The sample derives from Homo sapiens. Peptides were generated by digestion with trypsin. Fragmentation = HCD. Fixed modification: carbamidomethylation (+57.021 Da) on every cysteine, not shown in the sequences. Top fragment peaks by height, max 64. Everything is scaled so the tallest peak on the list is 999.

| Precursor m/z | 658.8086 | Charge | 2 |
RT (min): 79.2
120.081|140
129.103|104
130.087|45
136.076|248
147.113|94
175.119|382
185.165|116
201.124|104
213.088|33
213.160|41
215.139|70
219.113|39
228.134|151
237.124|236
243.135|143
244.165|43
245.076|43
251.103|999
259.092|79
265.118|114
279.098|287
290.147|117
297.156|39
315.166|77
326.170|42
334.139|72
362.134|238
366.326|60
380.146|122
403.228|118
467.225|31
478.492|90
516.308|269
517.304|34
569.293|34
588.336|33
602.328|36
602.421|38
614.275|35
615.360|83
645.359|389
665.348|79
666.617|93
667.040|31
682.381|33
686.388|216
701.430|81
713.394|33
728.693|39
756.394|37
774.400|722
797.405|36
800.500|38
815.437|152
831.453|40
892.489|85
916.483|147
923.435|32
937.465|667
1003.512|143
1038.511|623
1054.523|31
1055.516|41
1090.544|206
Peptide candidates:
1) DYTYEELLN[+0.9840]R | 0.99
Modifications: deamidation on N9
Molecular formula: C58H85N13O22
Theoretical neutral mass: 1315.5932 Da
Precursor mass error: +7.2 ppm
Source protein: Eukaryotic translation initiation factor 2 subunit 2 (EIF2S2, P20042)
Position in protein: 173-182
Species: Homo sapiens
Precursor neutral mass: 1315.603 Da
Order taken from the database: D1-Y2, E6-L7
Explained peaks: 136.076 imm(Y), 175.119 y1, 215.139 int EL-28, 237.124 int YT-28, 243.135 int EL, 251.103 a2, 259.092 int EE, 265.118 int YT, 279.098 b2, 290.147 y2, 362.134 b3-18, 380.146 b3, 403.228 y3, 645.359 y5, 756.394 y6-18, 774.400 y6, 937.465 y7, 1038.511 y8